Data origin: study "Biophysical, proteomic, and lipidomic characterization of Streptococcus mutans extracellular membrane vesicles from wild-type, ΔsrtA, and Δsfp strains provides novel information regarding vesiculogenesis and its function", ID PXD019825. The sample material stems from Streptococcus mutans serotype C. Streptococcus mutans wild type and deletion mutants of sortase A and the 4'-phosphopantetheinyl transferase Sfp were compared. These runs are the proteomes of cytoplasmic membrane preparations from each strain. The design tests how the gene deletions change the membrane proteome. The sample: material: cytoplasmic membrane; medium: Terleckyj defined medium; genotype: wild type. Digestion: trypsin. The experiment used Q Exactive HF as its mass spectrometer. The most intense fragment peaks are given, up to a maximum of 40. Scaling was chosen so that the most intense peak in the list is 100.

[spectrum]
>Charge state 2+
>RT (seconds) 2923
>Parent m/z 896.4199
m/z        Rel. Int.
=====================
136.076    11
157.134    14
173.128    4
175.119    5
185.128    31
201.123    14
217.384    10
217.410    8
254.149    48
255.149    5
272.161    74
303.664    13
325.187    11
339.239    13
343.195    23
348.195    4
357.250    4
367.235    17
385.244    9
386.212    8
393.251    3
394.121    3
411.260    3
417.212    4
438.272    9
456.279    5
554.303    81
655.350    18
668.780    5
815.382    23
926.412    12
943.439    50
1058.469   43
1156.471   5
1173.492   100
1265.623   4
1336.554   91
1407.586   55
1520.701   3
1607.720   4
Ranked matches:
1. LASLAYDDQC(cam)TPANPR, 99%
Formula: C75H118N22O27S; Intensity explained: 91%; Cleavages seen: 12 of 15; From protein: Aldehyde-alcohol dehydrogenase (adhE, A0AAX1K2M4); Protein positions: 859-874; Organism: Streptococcus mutans; Residues the ladder does not order: L1-A2, P12-A13, N14-P15
Assignments: Y immonium (136.076), a2 (157.134), SL-28 internal (173.128), y1 (175.119), b2 (185.128), SL internal (201.123), b3-18 (254.149), y2-17 (255.149), b3 (272.161), ASLA internal (343.195), a4 (357.250), b4-18 (367.235), b4 (385.244), y3 (386.212), YDD internal (394.121), b5-18 (438.272), b5 (456.279), y5 (554.303), y6 (655.350), y11^2+ (668.780), y7 (815.382), y8-17 (926.412), y8 (943.439), y9 (1058.469), y10-17 (1156.471), y10 (1173.492), y11 (1336.554), y12 (1407.586), y14 (1607.720)